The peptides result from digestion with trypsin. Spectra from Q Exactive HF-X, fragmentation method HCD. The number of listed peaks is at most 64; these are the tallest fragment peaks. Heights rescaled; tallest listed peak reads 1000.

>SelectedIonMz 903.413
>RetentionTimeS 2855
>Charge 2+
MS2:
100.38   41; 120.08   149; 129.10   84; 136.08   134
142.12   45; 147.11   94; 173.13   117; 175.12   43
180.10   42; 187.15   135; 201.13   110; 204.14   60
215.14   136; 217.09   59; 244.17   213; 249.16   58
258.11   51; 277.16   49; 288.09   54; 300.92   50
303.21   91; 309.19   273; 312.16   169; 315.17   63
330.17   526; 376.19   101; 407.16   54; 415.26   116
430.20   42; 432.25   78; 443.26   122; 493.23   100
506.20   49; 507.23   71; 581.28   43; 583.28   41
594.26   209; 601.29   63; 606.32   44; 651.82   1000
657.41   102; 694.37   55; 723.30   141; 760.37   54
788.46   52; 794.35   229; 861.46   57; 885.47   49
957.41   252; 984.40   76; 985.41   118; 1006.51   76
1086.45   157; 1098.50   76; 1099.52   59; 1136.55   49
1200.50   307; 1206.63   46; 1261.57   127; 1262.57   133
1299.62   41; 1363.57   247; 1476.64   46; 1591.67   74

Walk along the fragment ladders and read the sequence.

With a charge of 2+, the precursor at m/z 903.413 amounts to 1804.811 Da as a neutral molecule.

y ladder, read from the C-terminal end, beginning with water plus a proton (19.018):
y1 147.11: +128.09 = K
y3 376.19: +229.08 = a gap (could be D + N, in either order)
y4 507.23: +131.04 = M
y5 594.26: +87.03 = S
y6 723.30: +129.04 = E
y7 794.35: +71.05 = A
y8 957.41: +163.06 = Y
y9 1086.45: +129.04 = E
y10 1200.50: +114.05 = N
y11 1363.57: +163.07 = Y
y12 1476.64: +113.07 = L/I
y13 1591.67: +115.03 = D
Interval from the last y ion to the full peptide (MH+): 214.15 = a gap (could be L/I + T, in either order)

In the b series, reading runs from the N-terminus and begins at a proton (1.007):
b2 215.14: +214.13 = a gap (could be L/I + T, in either order)
b3 330.17: +115.03 = D
b4 443.26: +113.09 = L/I
b5 606.32: +163.06 = Y

Partial sequence: [214.13]DLYNEYAESM[229.08]K. Leu and Ile weigh the same, so both are written L.

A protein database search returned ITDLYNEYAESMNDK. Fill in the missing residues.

214.13: IT, 214.132 by calculation
229.08: ND, 229.070 by calculation
Total: 1804.783 Da calculated, 1804.811 Da from the precursor.

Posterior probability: 0.99
What each peak is:
m/z 129.10: y1-H2O
m/z 136.08: imm. Y
m/z 147.11: y1
m/z 187.15: a2
m/z 215.14: b2
m/z 217.09: int(TD)
m/z 249.16: int(LY-CO)
m/z 277.16: int(LY)
m/z 312.16: b3-H2O
m/z 330.17: b3
m/z 376.19: y3
m/z 407.16: int(YNE)
m/z 415.26: a4
m/z 443.26: b4
m/z 493.23: int(TDLY)
m/z 507.23: y4
m/z 594.26: y5
m/z 606.32: b5
m/z 723.30: y6
m/z 794.35: y7
m/z 957.41: y8
m/z 1086.45: y9
m/z 1200.50: y10
m/z 1363.57: y11
m/z 1476.64: y12
m/z 1591.67: y13